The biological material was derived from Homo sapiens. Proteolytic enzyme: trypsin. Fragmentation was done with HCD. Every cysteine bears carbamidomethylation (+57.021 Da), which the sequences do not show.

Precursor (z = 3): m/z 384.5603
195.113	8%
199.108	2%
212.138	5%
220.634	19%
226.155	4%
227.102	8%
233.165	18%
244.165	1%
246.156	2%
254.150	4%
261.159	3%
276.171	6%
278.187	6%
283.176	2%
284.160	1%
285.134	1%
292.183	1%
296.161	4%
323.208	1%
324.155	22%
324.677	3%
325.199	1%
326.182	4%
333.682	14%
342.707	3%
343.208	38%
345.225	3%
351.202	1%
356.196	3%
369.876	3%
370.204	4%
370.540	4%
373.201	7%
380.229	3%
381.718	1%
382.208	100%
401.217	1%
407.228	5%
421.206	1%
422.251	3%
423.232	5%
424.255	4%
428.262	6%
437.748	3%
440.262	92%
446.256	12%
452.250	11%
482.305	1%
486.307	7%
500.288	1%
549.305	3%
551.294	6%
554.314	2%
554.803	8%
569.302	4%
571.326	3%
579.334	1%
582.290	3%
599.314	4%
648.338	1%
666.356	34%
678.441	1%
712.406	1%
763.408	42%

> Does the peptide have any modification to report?
Yes, the peptide is modified: deamidation on Q6.

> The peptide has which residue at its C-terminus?
Residue: arginine (R).

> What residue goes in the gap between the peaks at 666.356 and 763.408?
The observed gap, 97.052, agrees with the residue mass of proline (P), 97.053.

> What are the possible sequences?
1. LFKPPQ[Deamidated]PPAR (confidence 0.99)

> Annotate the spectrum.
int(PP) at 195.113, int(PQ[Deamidated]-CO) at 199.108, y4 2+ at 220.634, int(KP) at 226.155, int(PQ[Deamidated]) at 227.102, a2 at 233.165, y2 at 246.156, b2 at 261.159, int(FK) at 276.171, b5-H2O 2+ at 283.176, b5 2+ at 292.183, int(KPP) at 323.208, int(PPQ[Deamidated]) at 324.155, y3-H2O at 325.199, y3-NH3 at 326.182, y6 2+ at 333.682, y3 at 343.208, y7 2+ at 382.208, int(PPQ[Deamidated]P) at 421.206, y4-H2O at 422.251, y4-NH3 at 423.232, y4 at 440.262, y8 2+ at 446.256, int(KPPQ[Deamidated]) at 452.250, b4 at 486.307, y5 at 569.302, y6 at 666.356, b6 at 712.406, y7 at 763.408

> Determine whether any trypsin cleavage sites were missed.
Zero missed sites.

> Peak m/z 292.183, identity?
m/z 292.183: b5 2+, the first 5 residues (LFKPP), charge 2+.